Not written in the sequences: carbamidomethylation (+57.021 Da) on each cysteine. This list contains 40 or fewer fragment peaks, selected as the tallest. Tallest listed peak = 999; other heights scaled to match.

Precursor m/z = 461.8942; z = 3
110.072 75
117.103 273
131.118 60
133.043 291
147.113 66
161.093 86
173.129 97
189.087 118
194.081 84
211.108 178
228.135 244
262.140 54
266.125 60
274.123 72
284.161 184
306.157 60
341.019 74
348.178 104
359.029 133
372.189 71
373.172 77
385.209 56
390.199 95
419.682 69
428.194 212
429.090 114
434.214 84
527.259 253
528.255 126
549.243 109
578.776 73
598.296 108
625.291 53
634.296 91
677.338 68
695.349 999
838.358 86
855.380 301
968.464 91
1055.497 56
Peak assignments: y1 +K 147.113, y2 +D 262.140, y3 +Q 390.199, y4 +H 527.259, y5 +A 598.296, y6 +P 695.349, y6(2+) 348.178, y7 +C 855.380, y7(2+) 428.194, y8 +L 968.464, y9 +S 1055.497, y9(2+) 528.255, y10(2+) +T 578.776, b2 +VQ 228.135, y3-H2O 372.189, y3-NH3 373.172, y6-H2O 677.338, y7-NH3 838.358, y7-NH3(2+) 419.682, y11-NH3(2+) 634.296, b2-NH3 211.108, internal TS-CO 161.093, internal TS 189.087, internal HQ 266.125, internal LC 274.123, internal PAH 306.157, internal PAHQ 434.214, internal PAHQD 549.243, immonium H 110.072, immonium C(cam) 133.043
What it could be:
1. VQTSLCPAHQDK: very high
Theoretical neutral mass: 1382.6612 Da; Precursor mass error: -0.3 ppm; Share of listed intensity explained: 80%; Bonds covered: 10 of 11; Species: Homo sapiens; Neutral mass: 1382.661 Da; Residues the ladder does not order: V1-Q2

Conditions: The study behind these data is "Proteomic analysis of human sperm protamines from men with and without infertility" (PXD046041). Sample origin: Homo sapiens. Conditions of this sample: material: sperm; extract: acid-extracted protamines, gel bands of protamine 1 and 2. The protein sample was treated with trypsin for digestion. Spectra were acquired on Orbitrap Fusion Lumos.